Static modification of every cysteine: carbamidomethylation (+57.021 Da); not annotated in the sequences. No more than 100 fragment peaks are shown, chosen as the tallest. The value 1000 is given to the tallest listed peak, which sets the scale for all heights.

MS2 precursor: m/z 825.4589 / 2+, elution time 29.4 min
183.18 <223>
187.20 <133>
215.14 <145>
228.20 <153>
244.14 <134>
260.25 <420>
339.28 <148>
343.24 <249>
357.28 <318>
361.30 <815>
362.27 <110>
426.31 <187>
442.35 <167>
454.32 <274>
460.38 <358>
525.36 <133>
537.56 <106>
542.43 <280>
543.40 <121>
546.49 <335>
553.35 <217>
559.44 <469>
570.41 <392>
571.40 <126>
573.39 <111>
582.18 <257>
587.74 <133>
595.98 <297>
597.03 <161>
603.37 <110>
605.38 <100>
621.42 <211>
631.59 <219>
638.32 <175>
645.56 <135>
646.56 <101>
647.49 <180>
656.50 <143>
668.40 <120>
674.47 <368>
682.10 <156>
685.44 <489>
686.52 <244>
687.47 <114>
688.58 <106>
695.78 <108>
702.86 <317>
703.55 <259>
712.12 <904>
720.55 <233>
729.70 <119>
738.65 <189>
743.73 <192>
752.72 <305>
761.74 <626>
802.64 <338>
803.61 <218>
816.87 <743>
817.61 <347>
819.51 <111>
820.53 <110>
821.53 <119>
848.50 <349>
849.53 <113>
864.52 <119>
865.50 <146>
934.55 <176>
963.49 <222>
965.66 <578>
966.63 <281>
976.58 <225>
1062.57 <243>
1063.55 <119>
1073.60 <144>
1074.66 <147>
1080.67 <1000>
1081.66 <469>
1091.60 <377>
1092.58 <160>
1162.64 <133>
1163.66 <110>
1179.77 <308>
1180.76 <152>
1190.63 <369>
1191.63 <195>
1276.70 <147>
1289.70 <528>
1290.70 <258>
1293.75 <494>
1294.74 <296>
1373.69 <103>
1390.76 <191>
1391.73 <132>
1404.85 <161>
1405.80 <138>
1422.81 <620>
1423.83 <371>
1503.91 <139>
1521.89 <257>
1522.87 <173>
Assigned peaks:
228.20,b2
260.25,y2
339.28,b3-H2O
357.28,b3
361.30,y3
362.27,y3 M+1
442.35,y4-H2O
454.32,b4-NH3
460.38,y4
542.43,a5 or y5-NH3
546.49,b9²⁺
553.35,b5-NH3
559.44,y5
570.41,b5
571.40,b5 M+1
647.49,y11²⁺
656.50,y6-H2O
668.40,b6-NH3
674.47,y6
685.44,b6
686.52,b6 M+1
712.12,y12²⁺
761.74,y13²⁺
802.64,y7
803.61,y7 M+1
816.87,p-H2O²⁺
848.50,b7
849.53,b7 M+1
965.66,y8
966.63,y8 M+1
976.58,b8
1073.60,b9-H2O
1074.66,b9-NH3
1080.67,y9
1081.66,y9 M+1
1091.60,b9
1092.58,b9 M+1
1162.64,a10 or y10-NH3
1179.77,y10
1180.76,y10 M+1
1190.63,b10
1191.63,b10 M+1
1276.70,y11-NH3
1289.70,b11
1290.70,b11 M+1
1293.75,y11
1294.74,y11 M+1
1373.69,b12-NH3
1390.76,b12
1391.73,b12 M+1
1422.81,y12
1423.83,y12 M+1
1503.91,b13
1521.89,y13
1522.87,y13 M+1
What it could be:
1) KVENVDYKDVVTLK (near certain, 99%)
Modifications: none | Molecular formula: C74H124N18O24 | Theoretical neutral mass: 1648.9036 Da | Precursor error: -0.2 ppm | Share of listed intensity explained: 70% | Backbone bonds with an ion: 13 of 13 | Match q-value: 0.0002

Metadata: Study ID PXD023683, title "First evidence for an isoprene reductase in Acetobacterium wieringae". Pooled cell aggregates bead-beaten, 30 kDa filter washed, FASP with DTT/iodoacetamide and trypsin; nanoLC C18 30 min gradient, Orbitrap Fusion Lumos positive ESI data-dependent acquisition, label-free. Protein digestion was performed with trypsin. Spectra were recorded on Orbitrap Fusion Lumos using HCD fragmentation. Expect fragment mass errors of up to 0.5 m/z.